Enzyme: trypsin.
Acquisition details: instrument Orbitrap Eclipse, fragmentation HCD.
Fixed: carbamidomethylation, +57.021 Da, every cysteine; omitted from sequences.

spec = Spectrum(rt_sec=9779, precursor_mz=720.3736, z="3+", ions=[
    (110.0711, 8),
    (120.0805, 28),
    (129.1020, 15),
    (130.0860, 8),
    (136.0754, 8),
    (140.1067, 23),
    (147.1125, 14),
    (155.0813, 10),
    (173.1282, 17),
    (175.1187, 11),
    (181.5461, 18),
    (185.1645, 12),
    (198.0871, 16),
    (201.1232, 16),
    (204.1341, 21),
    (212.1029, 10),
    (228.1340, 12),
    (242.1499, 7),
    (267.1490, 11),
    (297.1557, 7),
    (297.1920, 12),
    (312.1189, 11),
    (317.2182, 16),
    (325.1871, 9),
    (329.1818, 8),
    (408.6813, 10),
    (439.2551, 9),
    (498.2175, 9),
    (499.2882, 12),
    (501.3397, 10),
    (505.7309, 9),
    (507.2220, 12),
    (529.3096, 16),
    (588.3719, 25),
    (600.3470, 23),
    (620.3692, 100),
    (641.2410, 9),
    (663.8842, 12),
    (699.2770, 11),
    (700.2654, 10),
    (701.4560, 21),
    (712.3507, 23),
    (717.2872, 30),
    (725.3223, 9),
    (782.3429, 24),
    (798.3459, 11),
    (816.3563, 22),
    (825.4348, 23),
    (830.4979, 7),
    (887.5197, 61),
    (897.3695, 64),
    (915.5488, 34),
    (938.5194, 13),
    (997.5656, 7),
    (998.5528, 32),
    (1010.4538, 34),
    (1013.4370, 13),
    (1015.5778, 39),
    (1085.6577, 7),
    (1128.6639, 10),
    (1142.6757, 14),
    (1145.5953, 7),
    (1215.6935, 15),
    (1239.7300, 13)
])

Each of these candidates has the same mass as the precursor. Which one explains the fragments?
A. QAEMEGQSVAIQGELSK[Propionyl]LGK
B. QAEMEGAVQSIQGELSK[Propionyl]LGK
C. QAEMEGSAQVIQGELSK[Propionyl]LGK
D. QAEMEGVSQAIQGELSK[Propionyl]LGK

Choose B, QAEMEGAVQSIQGELSK[Propionyl]LGK.

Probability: 90%
Peak annotations:
- 147.1125: y1+
- 204.1341: y2+
- 317.2182: y3+
- 501.3397: y4+
- 588.3719: y5+
- 701.4560: y6+
- 830.4979: y7+
- 887.5197: y8+
- 1015.5778: y9+
- 1128.6639: y10+
- 1215.6935: y11+
- 717.2872: b7+
- 816.3563: b8+
- 129.1020: y1-H2O+
- 130.0860: y1-NH3+
- 997.5656: y9-H2O+
- 998.5528: y9-NH3+
- 499.2882: y9-H2O++
- 312.1189: b3-NH3+
- 699.2770: b7-H2O+
- 700.2654: b7-NH3+
- 798.3459: b8-H2O+
- 1013.4370: b10-H2O+
- 228.1340: GAV internal
- 329.1818: QSI internal